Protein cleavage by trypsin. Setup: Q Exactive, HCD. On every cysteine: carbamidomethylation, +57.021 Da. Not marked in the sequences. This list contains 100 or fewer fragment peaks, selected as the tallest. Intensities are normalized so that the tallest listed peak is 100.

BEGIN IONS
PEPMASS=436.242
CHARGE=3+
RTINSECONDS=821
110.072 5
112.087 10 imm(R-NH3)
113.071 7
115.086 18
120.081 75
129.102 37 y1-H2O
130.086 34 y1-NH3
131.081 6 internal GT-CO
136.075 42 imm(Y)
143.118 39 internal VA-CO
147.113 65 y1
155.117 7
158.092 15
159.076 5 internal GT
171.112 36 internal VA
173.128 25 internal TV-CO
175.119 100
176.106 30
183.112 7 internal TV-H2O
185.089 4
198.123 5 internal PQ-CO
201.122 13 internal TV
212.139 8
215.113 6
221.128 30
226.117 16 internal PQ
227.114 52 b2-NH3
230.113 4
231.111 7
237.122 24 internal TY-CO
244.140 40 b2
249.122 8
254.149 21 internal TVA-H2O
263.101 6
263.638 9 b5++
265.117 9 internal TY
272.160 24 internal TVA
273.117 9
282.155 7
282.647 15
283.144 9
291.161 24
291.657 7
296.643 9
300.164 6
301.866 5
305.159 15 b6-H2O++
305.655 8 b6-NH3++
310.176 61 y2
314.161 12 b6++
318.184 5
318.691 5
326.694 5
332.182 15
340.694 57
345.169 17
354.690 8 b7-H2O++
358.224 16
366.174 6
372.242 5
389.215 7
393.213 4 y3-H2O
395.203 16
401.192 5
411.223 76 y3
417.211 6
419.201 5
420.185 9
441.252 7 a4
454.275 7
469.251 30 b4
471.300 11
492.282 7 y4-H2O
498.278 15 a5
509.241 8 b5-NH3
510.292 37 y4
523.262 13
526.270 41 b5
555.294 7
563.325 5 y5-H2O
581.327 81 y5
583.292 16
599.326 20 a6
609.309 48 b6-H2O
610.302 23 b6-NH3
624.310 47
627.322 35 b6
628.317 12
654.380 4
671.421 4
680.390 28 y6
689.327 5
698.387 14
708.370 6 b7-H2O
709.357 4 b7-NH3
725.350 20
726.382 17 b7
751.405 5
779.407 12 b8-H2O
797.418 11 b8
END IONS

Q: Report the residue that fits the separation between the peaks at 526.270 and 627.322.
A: Measured gap 101.052 versus residue mass 101.048: a match to threonine (T).

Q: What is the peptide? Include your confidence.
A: SRPQGTVAVTYK (secure)

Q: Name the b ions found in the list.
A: b2, b4, b5, b6, b7 and b8.

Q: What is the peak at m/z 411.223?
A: The identity of the m/z 411.223 peak is y3: the last 3 residues (TYK), charge 1+.

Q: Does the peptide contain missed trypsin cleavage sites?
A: No missed cleavages.

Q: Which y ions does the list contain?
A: y1, y2, y3, y4, y5 and y6.